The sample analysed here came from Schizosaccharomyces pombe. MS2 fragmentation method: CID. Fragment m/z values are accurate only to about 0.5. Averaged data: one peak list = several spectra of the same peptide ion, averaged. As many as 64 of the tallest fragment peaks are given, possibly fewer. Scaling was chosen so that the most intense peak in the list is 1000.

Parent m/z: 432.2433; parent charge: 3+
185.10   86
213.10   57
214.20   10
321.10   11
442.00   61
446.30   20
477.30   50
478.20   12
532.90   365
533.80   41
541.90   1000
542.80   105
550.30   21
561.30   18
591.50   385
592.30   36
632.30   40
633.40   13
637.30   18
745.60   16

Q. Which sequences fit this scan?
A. LVEAHIADWIK (0.99)

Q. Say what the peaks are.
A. 446.30 y3 | 561.30 y4 | 632.30 y5 | 442.00 y7^2+ | 477.30 y8^2+ | 541.90 y9^2+ | 591.50 y10^2+ | 213.10 b2 | 550.30 b5 | 532.90 y9-H2O^2+ | 185.10 a2 | 633.40 y5 13C

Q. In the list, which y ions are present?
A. y3, y4, y5, y7, y8, y9 and y10.

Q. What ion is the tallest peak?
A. Peak m/z 541.90 -> y9^2+: the last 9 residues (EAHIADWIK), charge 2+.

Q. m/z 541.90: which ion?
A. The annotation at m/z 541.90 is y9^2+, which stands for the last 9 residues (EAHIADWIK), charge 2+.

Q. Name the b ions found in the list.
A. b2 and b5.